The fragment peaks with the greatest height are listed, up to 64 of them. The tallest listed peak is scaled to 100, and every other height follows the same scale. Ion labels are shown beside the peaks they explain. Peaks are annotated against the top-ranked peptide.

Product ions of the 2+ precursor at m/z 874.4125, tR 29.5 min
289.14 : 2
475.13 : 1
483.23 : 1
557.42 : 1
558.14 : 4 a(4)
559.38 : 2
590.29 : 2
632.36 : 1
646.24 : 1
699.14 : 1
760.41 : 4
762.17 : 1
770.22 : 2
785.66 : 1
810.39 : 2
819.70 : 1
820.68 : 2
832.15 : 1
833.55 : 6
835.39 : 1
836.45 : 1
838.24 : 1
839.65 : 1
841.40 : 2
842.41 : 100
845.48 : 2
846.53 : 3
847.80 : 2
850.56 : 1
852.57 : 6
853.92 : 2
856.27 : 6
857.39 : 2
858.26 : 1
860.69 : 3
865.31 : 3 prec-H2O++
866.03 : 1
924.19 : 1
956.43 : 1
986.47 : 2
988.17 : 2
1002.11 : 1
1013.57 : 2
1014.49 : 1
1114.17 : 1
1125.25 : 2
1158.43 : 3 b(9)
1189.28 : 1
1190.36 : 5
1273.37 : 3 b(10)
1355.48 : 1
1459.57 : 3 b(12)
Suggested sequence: (tmt)-QNGGLAWSDDADGGR (fairly confident)
Modifications: a TMT 6/10/11-plex tag on the N-terminus | Formula: C69[13C]4H111N22[15N]O27 | Calculated monoisotopic mass: 1746.8124 Da | Backbone bonds with an ion: 3 of 14 | Source protein: AT-rich interactive domain-containing protein 3B (ARID3B, Q8IVW6) | Precursor neutral mass: 1746.810 Da | Residues the ladder does not order: Q1-D9, A11-D12, G13-R15

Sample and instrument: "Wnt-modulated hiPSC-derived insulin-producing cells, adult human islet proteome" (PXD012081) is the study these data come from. The sample comes from Homo sapiens. Recorded for this sample: run type: fraction series; material: hiPSC-derived pancreatic endocrine cells and adult pancreatic islets (mixed in TMT pool); extract: basic pH reversed-phase peptide fraction. Proteins were subjected to digestion with trypsin. Spectra were acquired by CID fragmentation; the instrument was Orbitrap Fusion. Fragment m/z values are accurate only to about 0.5.